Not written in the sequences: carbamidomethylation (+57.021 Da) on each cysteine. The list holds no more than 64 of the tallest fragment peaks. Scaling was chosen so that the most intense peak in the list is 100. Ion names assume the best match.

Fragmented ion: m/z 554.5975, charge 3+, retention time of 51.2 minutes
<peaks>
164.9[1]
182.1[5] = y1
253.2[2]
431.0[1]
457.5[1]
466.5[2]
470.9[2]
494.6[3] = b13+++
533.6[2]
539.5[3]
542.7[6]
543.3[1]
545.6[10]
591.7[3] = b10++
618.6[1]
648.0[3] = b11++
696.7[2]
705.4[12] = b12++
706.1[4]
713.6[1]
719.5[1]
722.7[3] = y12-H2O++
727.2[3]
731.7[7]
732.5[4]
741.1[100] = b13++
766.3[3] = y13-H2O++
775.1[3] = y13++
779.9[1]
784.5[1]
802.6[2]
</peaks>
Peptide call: LSCHFSQAIHLDAY
Match probability: 99%
Modified residues: only the fixed ones
Molecular formula: C74H108N20O22S
Matched intensity: 70%
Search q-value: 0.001
Observed mass: 1660.771 Da
Cleavage: one end was not made by the enzyme

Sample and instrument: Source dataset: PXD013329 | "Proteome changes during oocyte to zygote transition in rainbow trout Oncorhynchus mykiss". The sample derives from Oncorhynchus mykiss. Recorded for this sample: material: egg; extract: 1% SDS lysate, in-gel trypsin digest. The protein sample was treated with trypsin for digestion. The measurements used LTQ Orbitrap Elite as the mass spectrometer and CID for fragmentation. The fragment scans are low resolution (about ±0.5 m/z).